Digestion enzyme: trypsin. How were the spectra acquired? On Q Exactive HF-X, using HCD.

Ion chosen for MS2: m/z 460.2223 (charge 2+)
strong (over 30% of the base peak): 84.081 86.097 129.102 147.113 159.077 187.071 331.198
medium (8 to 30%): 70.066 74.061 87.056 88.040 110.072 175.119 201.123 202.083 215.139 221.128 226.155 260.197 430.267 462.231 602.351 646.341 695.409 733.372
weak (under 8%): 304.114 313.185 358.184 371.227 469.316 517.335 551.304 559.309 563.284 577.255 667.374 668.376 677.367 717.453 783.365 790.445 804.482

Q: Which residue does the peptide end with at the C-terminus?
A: K (lysine).

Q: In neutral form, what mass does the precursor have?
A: It is 918.430 Da, since (m/z − 1.00728) × 2 gives that value.

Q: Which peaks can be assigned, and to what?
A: 70.07: immonium P, 84.08: immonium K-NH3, 88.04: a1, 129.10: y1-H2O, 147.11: y1, 159.08: a2, 187.07: b2, 304.11: SSE internal, 313.19: y3-H2O, 331.20: y3, 358.18: y7-H2O^2+, 430.27: y4, 559.31: y5, 646.34: y6, 733.37: y7

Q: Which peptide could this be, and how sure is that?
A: DASSEVPSK, firm, 99%